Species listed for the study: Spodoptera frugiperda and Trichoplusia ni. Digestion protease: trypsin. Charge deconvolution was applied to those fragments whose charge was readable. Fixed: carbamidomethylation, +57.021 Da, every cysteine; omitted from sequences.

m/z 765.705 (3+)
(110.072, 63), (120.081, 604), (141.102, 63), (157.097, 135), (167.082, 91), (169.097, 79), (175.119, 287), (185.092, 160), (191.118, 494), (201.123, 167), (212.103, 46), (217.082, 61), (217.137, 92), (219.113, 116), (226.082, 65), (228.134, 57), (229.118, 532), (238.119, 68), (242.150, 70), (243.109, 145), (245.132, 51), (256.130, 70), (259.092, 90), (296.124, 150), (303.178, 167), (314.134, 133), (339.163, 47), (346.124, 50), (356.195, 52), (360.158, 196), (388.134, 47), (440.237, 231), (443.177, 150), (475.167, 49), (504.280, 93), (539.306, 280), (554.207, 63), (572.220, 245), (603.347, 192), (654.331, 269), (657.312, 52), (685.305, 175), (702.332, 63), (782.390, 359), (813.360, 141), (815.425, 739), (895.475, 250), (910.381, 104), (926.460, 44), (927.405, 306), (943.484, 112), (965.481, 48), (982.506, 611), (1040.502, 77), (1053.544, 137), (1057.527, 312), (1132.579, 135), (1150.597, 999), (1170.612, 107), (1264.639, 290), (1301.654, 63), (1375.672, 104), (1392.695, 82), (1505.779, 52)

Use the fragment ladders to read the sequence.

Since the precursor at m/z 765.705 has charge 3+, its neutral mass is 2294.093 Da.

y series, C-terminal end first, starting from the mass of water plus a proton (19.018):
y1 175.119: +156.101 = R
y2 303.178: +128.059 = Q
y3 440.237: +137.059 = H
y4 539.306: +99.069 = V
y5 654.331: +115.025 = D
y6 782.390: +128.059 = Q
y7 895.475: +113.085 = L/I
y8 982.506: +87.031 = S
y9 1053.544: +71.038 = A
y10 1150.597: +97.053 = P
y11 1264.639: +114.042 = N
y12 1392.695: +128.056 = Q
y13 1505.779: +113.084 = L/I
Subtracting the last y ion from MH+: 789.32 = an unassigned stretch

From these steps alone: [gap 789.32]LQNPASLQDVHQR. Read L as L or I.

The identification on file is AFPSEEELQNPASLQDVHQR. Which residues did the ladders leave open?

789.32: AFPSEEE, 789.318 by calculation
Calculated mass 2294.093 Da; observed 2294.093 Da.

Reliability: confident
What each peak is: 1150.597 = y10, 982.506 = y8, 120.081 = imm. F, 191.118 = a2, 782.390 = y6, 1264.639 = y11, 175.119 = y1, 539.306 = y4, 654.331 = y5, 895.475 = y7, 572.220 = PSEEE internal, 440.237 = y3, 685.305 = PSEEEL internal, 303.178 = y2, 201.123 = SL internal, 185.092 = PS internal, 443.177 = PSEE internal, 296.124 = PSE-H2O internal, 243.109 = QN internal, 1053.544 = y9, 1132.579 = y10-H2O, 157.097 = PS-CO internal, 314.134 = PSE internal, 219.113 = b2, 1375.672 = y12-NH3, 167.082 = PS-H2O internal, 259.092 = EE internal, 1392.695 = y12, 169.097 = PA internal, 256.130 = PAS internal, 242.150 = LQ internal, 238.119 = PAS-H2O internal, 141.102 = PA-CO internal, 110.072 = imm. H, 217.082 = SE internal, 356.195 = LQN internal, 1505.779 = y13, 346.124 = SEE internal, 475.167 = SEEE internal, 965.481 = y8-NH3, 388.134 = EEE internal, 212.103 = NP internal